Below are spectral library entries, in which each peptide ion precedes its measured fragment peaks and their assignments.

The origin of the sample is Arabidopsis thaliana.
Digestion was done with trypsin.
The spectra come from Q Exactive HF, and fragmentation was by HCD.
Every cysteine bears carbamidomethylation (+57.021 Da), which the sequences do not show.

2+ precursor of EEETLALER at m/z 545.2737
102.055	14	a1
110.071	18	?
120.081	8	?
129.066	2	?
129.102	13	?
130.065	19	?
130.086	3	?
132.081	9	?
133.043	2	?
136.076	14	?
147.113	9	?
159.092	42	?
167.082	2	?
170.060	11	?
175.119	21	y1
182.080	3	?
187.144	3	?
195.077	10	?
201.123	2	?
209.727	8	?
209.755	7	?
209.773	3	?
213.087	18	?
217.081	7	?
226.155	13	?
231.097	23	a2
241.082	30	b2-H2O
244.165	100	?
257.092	12	?
259.093	13	b2
274.117	6	?
301.955	6	?
304.161	16	y2
342.129	2	?
352.161	3	?
359.192	7	?
368.120	2	?
370.124	10	b3-H2O
385.154	6	?
386.136	5	?
417.246	28	y3
435.150	5	?
453.161	18	?
471.172	14	b4-H2O
472.275	3	?
473.171	2	?
488.205	3	?
488.283	71	y4
538.250	3	?
566.243	5	?
574.224	3	?
584.204	6	?
601.371	28	y5
602.211	3	?
607.270	6	?
622.309	3	?
626.303	5	?
688.346	10	?
702.415	22	y6
737.335	5	?
813.446	3	y7-H2O
817.398	14	?
831.456	23	y7
904.424	19	?
Estimated probability: 99%

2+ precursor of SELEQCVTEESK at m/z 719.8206
102.056	5	E immonium
110.072	20	?
120.081	7	?
129.102	22	y1-H2O
130.086	12	y1-NH3
136.076	6	?
147.113	35	y1
166.062	9	?
187.145	8	?
189.069	5	?
189.087	26	a2
215.139	19	internal-EL-CO
216.100	7	?
217.082	100	b2
226.081	7	?
229.117	5	?
234.145	21	y2
237.137	37	?
243.133	27	internal-EL
244.093	9	?
246.181	8	?
258.111	6	?
286.234	6	?
302.086	35	?
304.097	6	?
310.176	7	?
330.166	26	b3
347.103	6	?
357.249	7	?
363.189	6	y3
371.191	8	internal-LEQ
381.213	10	?
412.183	10	?
428.157	7	?
440.175	7	?
458.297	8	?
459.206	7	b4
492.235	8	y4
589.319	10	?
593.273	36	y5
634.282	8	?
687.334	13	?
688.010	9	?
688.385	12	?
692.344	20	y6
700.334	6	?
702.354	8	?
806.350	26	?
852.381	42	y7
862.385	23	?
912.445	7	?
913.458	11	?
919.440	21	?
920.438	32	?
961.482	7	?
963.408	21	y8-NH3
980.435	30	y8
1091.458	6	y9-H2O
1109.467	36	y9
1222.571	20	y10
1223.558	8	?
Estimated probability: 99%

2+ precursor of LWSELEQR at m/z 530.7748
102.055	3	E immonium
104.054	3	?
110.072	9	?
120.081	19	?
129.103	10	?
130.066	12	?
131.192	2	?
132.081	8	?
136.076	15	?
141.102	48	?
147.113	3	?
150.362	2	?
159.092	5	W immonium
175.119	14	y1
183.150	4	?
187.087	12	?
203.121	12	?
209.623	2	?
209.658	17	?
209.680	5	?
231.118	4	?
234.144	3	?
249.125	4	?
265.119	3	?
272.175	30	a2
300.171	18	b2
302.090	10	?
303.178	10	y2
322.035	2	?
400.102	2	?
406.386	2	?
432.222	5	y3
474.235	2	y7++
545.306	13	y4
674.347	11	y5
718.335	5	?
761.379	100	y6
831.422	11	?
947.456	8	y7
989.150	3	?
Estimated probability: 99%

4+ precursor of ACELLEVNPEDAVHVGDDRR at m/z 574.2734
102.055	5	E immonium
110.071	5	H immonium
120.081	4	?
129.102	4	?
136.076	24	?
143.118	5	?
147.112	6	?
169.134	7	?
175.119	10	y1
183.113	5	?
185.165	4	?
197.128	5	?
201.123	9	?
208.726	10	?
214.118	4	?
215.048	4	?
215.139	9	?
221.128	7	?
223.627	3	y3++
229.118	13	?
231.061	3	?
232.075	9	b2
234.650	18	?
235.147	5	?
243.134	13	?
249.123	3	?
255.145	8	?
270.108	4	?
272.171	18	?
301.956	5	?
303.202	5	?
331.219	6	y2
344.145	18	?
361.117	10	b3
403.165	5	internal-CEL
455.888	14	y12+++
459.706	4	?
460.742	4	?
468.293	100	?
474.203	11	b4
512.773	8	y9++
513.268	4	?
527.239	4	?
537.750	4	?
570.281	10	y10++
581.377	4	?
587.289	6	b5
634.802	5	y11++
638.402	6	?
665.318	4	?
674.333	6	?
674.825	4	?
683.329	40	y12++
716.330	8	b6
740.352	9	y13++
746.333	4	?
771.367	4	?
789.882	5	y14++
821.403	4	?
854.406	4	?
900.528	4	?
918.392	9	?
1035.464	3	?
1138.488	16	?
Estimated probability: 90%

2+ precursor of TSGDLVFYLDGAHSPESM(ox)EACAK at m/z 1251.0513
103.789	10	?
109.748	11	?
143.995	11	?
185.610	11	?
302.086	100	?
378.179	15	y3
449.215	23	y4
474.216	18	b5
573.290	22	b6
822.757	14	?
974.414	12	y9-CH4SO
1038.438	46	?
1061.456	13	y10-CH4SO
1070.983	15	y19++
1083.190	15	?
1125.450	18	y10
1219.048	84	parent-CH4SO++
1262.531	26	?
1390.561	27	y13
1503.879	15	?
1505.589	15	y14
1618.670	14	y15
1864.804	15	y17-CH4SO
Estimated probability: 99%